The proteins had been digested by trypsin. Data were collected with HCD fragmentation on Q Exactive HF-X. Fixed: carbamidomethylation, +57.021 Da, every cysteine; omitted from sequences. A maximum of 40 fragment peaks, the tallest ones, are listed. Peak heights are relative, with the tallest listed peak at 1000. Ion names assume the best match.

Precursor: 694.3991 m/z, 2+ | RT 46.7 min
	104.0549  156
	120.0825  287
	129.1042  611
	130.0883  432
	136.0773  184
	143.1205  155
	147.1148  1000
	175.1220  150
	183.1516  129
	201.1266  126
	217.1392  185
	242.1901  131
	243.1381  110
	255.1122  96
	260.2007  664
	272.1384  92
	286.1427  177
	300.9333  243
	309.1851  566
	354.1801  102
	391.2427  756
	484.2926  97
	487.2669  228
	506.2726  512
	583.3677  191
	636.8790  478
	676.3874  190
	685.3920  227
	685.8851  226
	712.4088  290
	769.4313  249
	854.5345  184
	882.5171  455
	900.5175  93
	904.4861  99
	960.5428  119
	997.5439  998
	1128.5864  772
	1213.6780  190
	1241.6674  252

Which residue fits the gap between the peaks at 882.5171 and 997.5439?
Spacing 115.0268 -> asparagine (N) with deamidation, residue mass 115.0269.

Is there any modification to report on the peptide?
Yes, specifically deamidation on N9.

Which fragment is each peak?
y1 +K 147.1148; y2 +I 260.2007; y3 +M 391.2427; y4 +N(+0.98) 506.2726; y8 904.4861; y11(2+) +RVI 636.8790; b2 +DR 272.1384; b4 +VI 484.2926; b5 +V 583.3677; b6 +E 712.4088; b7 +G 769.4313; b8 +I 882.5171; b9 +N(+0.98) 997.5439; b10 +M 1128.5864; b11 +I 1241.6674; y1-H2O 129.1042; y1-NH3 130.0883; y2-H2O 242.1901; b2-NH3 255.1122; b3-NH3 354.1801; a11 1213.6780; precursor-H2O(2+) 685.3920; precursor-NH3(2+) 685.8851; int. VEG 286.1427; M immonium 104.0549

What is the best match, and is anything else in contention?
DRVIVEGIN(+0.98)MIK
Posterior probability: 99%
Alternative assignments: none close

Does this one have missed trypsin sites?
The missed-cleavage count is 1, with no cut after R2.

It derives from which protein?
Large ribosomal subunit protein uL24 (rplX, A0A1D2JVC5, Brochothrix thermosphacta), residues 31 to 42.

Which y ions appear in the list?
y1, y2, y3, y4, y8 and y11.